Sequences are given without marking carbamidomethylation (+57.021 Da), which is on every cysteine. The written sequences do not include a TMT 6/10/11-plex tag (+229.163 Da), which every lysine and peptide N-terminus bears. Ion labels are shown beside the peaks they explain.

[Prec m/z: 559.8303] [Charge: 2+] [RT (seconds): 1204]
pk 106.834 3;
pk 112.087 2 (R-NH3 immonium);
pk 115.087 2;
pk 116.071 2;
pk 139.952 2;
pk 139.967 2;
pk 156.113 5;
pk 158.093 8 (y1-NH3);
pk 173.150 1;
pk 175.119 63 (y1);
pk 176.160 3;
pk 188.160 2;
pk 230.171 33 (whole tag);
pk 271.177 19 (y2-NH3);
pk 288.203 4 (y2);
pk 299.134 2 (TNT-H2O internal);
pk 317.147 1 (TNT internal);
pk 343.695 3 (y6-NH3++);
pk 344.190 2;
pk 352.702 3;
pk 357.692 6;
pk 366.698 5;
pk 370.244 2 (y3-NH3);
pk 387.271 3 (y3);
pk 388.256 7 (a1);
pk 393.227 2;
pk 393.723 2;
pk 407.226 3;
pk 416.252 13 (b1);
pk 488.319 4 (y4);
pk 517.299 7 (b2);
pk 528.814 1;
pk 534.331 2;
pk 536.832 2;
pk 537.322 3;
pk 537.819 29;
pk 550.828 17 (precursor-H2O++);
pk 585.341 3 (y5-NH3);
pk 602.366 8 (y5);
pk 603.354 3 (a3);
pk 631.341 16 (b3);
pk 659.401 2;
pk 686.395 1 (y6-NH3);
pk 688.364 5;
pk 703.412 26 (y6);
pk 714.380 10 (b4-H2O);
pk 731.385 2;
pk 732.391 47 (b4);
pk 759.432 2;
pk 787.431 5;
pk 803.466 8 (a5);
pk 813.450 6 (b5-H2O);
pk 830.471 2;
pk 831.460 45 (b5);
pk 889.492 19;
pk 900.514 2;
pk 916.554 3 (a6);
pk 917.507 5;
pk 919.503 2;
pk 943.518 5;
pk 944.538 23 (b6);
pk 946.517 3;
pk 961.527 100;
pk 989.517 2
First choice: WTNTVLR [0.99]
Theoretical neutral mass: 1117.6447 Da | Explained intensity: 62% | Cleavages seen: 6 of 6 | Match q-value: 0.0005 | Neutral mass: 1117.646 Da

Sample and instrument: The sample comes from Chlamydomonas reinhardtii. Experimental condition: material: extracellular vesicles from culture medium. Digest: trypsin. The peptide ions were fragmented by HCD; the mass spectrometer was Orbitrap Fusion.